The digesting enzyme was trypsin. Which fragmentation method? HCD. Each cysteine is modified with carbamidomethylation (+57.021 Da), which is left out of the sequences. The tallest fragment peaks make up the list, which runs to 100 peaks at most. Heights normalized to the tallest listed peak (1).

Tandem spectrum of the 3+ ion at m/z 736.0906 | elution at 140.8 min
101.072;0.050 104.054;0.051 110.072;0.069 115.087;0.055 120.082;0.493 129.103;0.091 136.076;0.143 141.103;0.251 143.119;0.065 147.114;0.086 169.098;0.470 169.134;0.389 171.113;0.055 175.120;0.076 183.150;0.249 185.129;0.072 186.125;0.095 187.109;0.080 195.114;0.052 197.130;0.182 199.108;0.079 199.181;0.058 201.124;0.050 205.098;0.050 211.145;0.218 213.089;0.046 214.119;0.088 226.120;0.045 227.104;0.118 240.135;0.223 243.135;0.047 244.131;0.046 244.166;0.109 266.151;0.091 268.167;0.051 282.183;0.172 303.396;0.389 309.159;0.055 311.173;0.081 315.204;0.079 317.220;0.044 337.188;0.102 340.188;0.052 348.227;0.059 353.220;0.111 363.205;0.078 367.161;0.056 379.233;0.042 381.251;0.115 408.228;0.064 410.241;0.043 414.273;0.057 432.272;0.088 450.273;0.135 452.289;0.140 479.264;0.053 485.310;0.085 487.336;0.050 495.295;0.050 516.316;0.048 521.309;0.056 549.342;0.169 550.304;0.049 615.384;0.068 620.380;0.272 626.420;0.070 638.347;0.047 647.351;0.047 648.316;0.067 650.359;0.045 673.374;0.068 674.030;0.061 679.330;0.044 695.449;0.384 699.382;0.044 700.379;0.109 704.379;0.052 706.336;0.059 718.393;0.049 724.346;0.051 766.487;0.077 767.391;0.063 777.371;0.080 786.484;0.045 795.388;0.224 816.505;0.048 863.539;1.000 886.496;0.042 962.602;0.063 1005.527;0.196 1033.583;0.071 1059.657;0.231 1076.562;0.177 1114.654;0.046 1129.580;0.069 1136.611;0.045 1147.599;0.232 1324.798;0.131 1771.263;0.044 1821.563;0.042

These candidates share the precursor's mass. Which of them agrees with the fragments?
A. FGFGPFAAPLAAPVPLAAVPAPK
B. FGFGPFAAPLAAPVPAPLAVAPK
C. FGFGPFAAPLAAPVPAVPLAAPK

FGFGPFAAPLAAPVPAPLAVAPK (B). Series b and y, matched ions: 14 for A, 18 for B and 16 for C.

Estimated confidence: 99%
What each peak is: 147.114 -> y1; 244.166 -> y2; 315.204 -> y3; 414.273 -> y4; 485.310 -> y5; 695.449 -> y7; 348.227 -> y7^2+; 766.487 -> y8; 863.539 -> y9; 432.272 -> y9^2+; 962.602 -> y10; 1059.657 -> y11; 205.098 -> b2; 724.346 -> b7; 795.388 -> b8; 1005.527 -> b10; 1076.562 -> b11; 1147.599 -> b12; 129.103 -> y1-H2O; 706.336 -> b7-H2O; 777.371 -> b8-H2O; 1129.580 -> b12-H2O; 767.391 -> a8; 240.135 -> internal-AAP; 266.151 -> internal-PAP; 268.167 -> internal-APV; 282.183 -> internal-APL; 353.220 -> internal-AAPL; 379.233 -> internal-PAPL; 381.251 -> internal-PLAV; 450.273 -> internal-PLAAP; 452.289 -> internal-PLAVA; 549.342 -> internal-PLAAPV; 120.082 -> immonium F